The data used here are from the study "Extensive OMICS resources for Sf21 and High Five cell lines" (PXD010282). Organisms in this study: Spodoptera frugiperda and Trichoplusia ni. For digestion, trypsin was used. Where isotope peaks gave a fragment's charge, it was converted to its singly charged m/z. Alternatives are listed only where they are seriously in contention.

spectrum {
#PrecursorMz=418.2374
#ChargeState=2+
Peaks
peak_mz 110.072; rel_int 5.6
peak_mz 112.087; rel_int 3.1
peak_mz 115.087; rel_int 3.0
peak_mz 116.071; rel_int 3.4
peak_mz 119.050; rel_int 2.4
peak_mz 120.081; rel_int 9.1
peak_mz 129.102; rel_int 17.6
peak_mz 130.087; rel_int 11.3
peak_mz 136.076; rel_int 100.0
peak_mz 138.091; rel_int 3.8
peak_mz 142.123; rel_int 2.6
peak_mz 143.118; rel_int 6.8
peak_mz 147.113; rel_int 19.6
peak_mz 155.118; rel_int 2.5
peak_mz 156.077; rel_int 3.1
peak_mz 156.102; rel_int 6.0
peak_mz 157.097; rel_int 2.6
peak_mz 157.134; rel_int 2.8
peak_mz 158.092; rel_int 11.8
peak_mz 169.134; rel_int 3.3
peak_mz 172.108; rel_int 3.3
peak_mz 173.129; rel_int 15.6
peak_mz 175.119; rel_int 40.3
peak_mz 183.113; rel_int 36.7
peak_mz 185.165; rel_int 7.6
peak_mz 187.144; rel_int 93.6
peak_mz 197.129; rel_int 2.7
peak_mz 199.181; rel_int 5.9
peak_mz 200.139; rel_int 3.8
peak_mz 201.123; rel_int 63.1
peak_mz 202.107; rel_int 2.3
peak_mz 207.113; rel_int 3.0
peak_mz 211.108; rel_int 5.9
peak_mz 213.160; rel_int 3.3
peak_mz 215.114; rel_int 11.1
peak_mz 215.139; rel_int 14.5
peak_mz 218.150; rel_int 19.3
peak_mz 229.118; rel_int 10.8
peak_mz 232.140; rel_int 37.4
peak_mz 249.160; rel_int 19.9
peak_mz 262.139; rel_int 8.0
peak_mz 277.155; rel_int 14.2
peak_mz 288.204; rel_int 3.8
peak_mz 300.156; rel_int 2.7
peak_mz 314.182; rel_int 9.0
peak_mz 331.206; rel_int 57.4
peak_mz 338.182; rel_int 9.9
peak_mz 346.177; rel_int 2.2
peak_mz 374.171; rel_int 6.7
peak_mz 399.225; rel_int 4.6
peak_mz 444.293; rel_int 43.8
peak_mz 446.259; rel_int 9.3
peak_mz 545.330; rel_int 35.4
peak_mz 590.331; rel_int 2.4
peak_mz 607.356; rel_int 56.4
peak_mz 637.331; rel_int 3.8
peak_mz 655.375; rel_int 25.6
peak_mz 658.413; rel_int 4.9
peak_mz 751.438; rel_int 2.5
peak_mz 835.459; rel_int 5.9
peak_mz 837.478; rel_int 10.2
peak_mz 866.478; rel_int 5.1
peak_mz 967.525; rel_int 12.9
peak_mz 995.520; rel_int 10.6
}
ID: EVYLVGR
Probability correct: 99%
Theoretical neutral mass: 834.4600 Da | Matched intensity: 54% | Backbone bonds with an ion: 5 of 6 | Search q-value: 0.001 | Neutral mass: 834.460 Da | Order not fixed by the main ion series: E1-V2
Ions assigned: Imm-R-NH3 = 112.087 | internal-VG-CO = 129.102 | Imm-Y = 136.076 | internal-VG = 157.097 | y1-NH3 = 158.092 | y1 = 175.119 | internal-LV-CO = 185.165 | a2 = 201.123 | b2-H2O = 211.108 | internal-LV = 213.160 | y2-NH3 = 215.114 | b2 = 229.118 | y2 = 232.140 | internal-YL-CO = 249.160 | internal-YL = 277.155 | y3-NH3 = 314.182 | y3 = 331.206 | b3-H2O = 374.171 | y4 = 444.293 | y5-NH3 = 590.331 | y5 = 607.356